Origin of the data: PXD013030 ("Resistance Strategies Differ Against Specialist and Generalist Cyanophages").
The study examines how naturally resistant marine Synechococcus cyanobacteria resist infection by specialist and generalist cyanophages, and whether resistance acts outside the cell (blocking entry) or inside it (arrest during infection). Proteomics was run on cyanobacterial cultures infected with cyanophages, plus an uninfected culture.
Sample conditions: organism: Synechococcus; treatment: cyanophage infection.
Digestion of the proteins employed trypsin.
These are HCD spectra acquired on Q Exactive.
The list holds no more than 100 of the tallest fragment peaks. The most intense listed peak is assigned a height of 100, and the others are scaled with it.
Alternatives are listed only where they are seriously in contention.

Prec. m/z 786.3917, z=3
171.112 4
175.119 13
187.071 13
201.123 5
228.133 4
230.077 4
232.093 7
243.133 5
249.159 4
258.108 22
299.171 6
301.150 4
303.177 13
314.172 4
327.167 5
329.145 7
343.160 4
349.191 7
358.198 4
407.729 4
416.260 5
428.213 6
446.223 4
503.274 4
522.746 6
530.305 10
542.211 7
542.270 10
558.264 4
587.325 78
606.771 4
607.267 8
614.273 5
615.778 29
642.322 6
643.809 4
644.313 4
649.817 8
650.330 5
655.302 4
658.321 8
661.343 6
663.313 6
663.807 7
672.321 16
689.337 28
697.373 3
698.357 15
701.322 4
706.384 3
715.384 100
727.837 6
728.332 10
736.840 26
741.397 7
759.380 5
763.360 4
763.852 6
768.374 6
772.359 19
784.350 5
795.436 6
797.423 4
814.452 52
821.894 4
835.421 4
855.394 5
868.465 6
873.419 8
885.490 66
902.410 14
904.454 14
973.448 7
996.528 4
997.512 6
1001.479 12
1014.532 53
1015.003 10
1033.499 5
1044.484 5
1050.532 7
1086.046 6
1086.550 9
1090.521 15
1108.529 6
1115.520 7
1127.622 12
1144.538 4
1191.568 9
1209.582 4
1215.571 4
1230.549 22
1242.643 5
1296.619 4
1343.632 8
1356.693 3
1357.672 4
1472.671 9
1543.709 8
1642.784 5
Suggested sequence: ADAAGRFPSQNDLEAVQGNIQR
P(correct): 99%
Theoretical neutral mass: 2356.1520 Da
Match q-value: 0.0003
Specificity: one end was not made by the enzyme
Stretches of unproven order: A1-D2, G5-R6, P8-S9
Ion assignments: internal AV 171.11, y(1) 175.12, b(2) 187.07, internal VQ 228.13, internal ND 230.08, internal LE 243.13, b(3) 258.11, internal AVQ 299.17, a(4) 301.15, y(2) 303.18, internal LEA 314.17, b(4) 329.15, internal NDL 343.16, y(6)(2+) 358.20, y(7)(2+) 407.73, y(3) 416.26, b(9)-18(2+) 428.21, y(4) 530.31, b(6) 542.27, b(11)(2+) 558.26, y(5) 587.33, b(12)-18(2+) 606.77, b(12)-17(2+) 607.27, b(12)(2+) 615.78, internal PSQNDL 655.30, a(7) 661.34, b(13)-18(2+) 663.31, b(13)-17(2+) 663.81, b(13)(2+) 672.32, b(7) 689.34, y(6)-17 698.36, y(6) 715.38, b(14)-18(2+) 727.84, b(14)-17(2+) 728.33, b(14)(2+) 736.84, b(15)-18(2+) 763.36, b(15)-17(2+) 763.85, b(8)-18 768.37, b(15)(2+) 772.36, y(7)-17 797.42, y(7) 814.45, b(16)(2+) 821.89, y(8)-17 868.47, b(9) 873.42, y(8) 885.49, y(9)-18 996.53, y(9)-17 997.51, b(10) 1001.48, y(9) 1014.53, y(19)(2+) 1050.53, y(20)(2+) 1086.05, y(20)(2+) iso1 1086.55, b(11) 1115.52, y(10) 1127.62, b(12) 1230.55, y(11) 1242.64, b(13) 1343.63, y(12) 1356.69, b(14) 1472.67, b(15) 1543.71, b(16) 1642.78